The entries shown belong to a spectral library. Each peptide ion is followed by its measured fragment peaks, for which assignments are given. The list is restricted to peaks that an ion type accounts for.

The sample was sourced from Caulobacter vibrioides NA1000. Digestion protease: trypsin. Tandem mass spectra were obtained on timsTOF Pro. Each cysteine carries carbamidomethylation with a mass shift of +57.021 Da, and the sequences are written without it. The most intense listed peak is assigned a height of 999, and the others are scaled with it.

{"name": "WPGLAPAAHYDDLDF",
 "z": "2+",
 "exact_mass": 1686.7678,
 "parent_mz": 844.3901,
 "peak_list": {"256.143": [24, "a2+"],"263.101": [13, "y2-H2O+"],"281.117": [20, "y2+"],"284.138": [27, "b2+"],"339.203": [47, "int. PGLA"],"341.161": [38, "b3+"],"377.190": [19, "int. PAAH"],"426.249": [84, "a4+"],"436.229": [11, "b4-H2O+"],"454.246": [17, "b4+"],"497.284": [33, "a5+"],"509.225": [34, "y4+"],"525.281": [91, "b5+"],"655.281": [20, "int. PAAHYD"],"742.344": [16, "y14-H2O++"],"751.361": [42, "y14++"],"761.849": [65, "b14++"],"787.312": [18, "y6+"],"835.385": [14, "parent-H2O++"],"835.876": [64, "parent-NH3++"],"883.453": [14, "b9-H2O+"],"901.463": [56, "b9+"],"924.370": [34, "y7+"],"995.415": [16, "y8+"],"1163.506": [131, "y10+"],"1179.556": [36, "b11+"],"1234.537": [54, "y11+"],"1294.582": [154, "b12+"],"1404.659": [23, "y13+"],"1407.680": [106, "b13+"],"1522.704": [66, "b14+"],"1687.778": [999, "parent+"]}}
Probability correct: 0.99

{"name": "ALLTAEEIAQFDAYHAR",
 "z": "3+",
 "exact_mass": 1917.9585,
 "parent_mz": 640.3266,
 "peak_list": {"246.155": [36, "y2+"],"259.091": [123, "int. EE"],"298.212": [158, "b3+"],"302.134": [68, "int. TAE"],"330.128": [243, "int. AEE"],"372.163": [45, "int. AYH"],"383.216": [242, "y3+"],"399.258": [120, "b4+"],"415.218": [140, "int. LTAE"],"431.175": [311, "int. TAEE"],"443.213": [148, "int. AEEI"],"529.249": [72, "y4-NH3+"],"546.276": [317, "y4+"],"578.951": [42, "y15+++"],"581.330": [58, "b6-H2O+"],"596.291": [359, "y10++"],"617.314": [611, "y5+"],"651.815": [93, "y11-H2O++"],"710.371": [96, "b7-H2O+"],"728.380": [113, "b7+"],"732.342": [556, "y6+"],"802.382": [35, "y14-H2O++"],"862.389": [34, "y7-NH3+"],"879.409": [950, "y7+"],"894.492": [42, "b9-H2O+"],"989.460": [33, "y8-H2O+"],"990.445": [243, "y8-NH3+"],"1007.468": [639, "y8+"],"1061.481": [69, "y9-NH3+"],"1078.507": [999, "y9+"],"1191.593": [103, "y10+"],"1303.615": [117, "y11-NH3+"],"1320.635": [274, "y11+"],"1431.672": [130, "y12-H2O+"],"1449.676": [408, "y12+"],"1520.715": [420, "y13+"],"1621.762": [742, "y14+"],"1716.838": [242, "y15-H2O+"],"1734.843": [811, "y15+"]}}
Probability correct: 0.99

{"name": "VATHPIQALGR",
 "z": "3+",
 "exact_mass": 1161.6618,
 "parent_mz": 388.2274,
 "peak_list": {"310.150": [150, "int. ATH"],"339.202": [106, "int. PIQ"],"377.730": [137, "y7++"],"416.258": [187, "y4+"],"466.275": [139, "b9++"],"527.286": [365, "y5-NH3+"],"544.321": [519, "y5+"],"657.405": [274, "y6+"],"737.428": [113, "y7-NH3+"],"754.454": [999, "y7+"]}}
Probability correct: 0.99

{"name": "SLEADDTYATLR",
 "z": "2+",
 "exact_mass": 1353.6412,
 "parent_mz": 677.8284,
 "peak_list": {"330.163": [816, "b3+"],"371.240": [173, "y3-H2O+"],"403.148": [150, "int. ADDT"],"460.286": [153, "y4+"],"504.243": [278, "y9-H2O++"],"568.771": [140, "y10-H2O++"],"623.347": [594, "y5+"],"706.384": [359, "y6-H2O+"],"724.398": [387, "y6+"],"839.425": [298, "y7+"],"937.442": [127, "y8-NH3+"],"954.449": [999, "y8+"],"1008.473": [326, "y9-NH3+"],"1025.493": [726, "y9+"],"1026.494": [849, "y9+ isotope"],"1136.499": [71, "y10-H2O+"],"1154.545": [477, "y10+"]}}
Probability correct: 0.99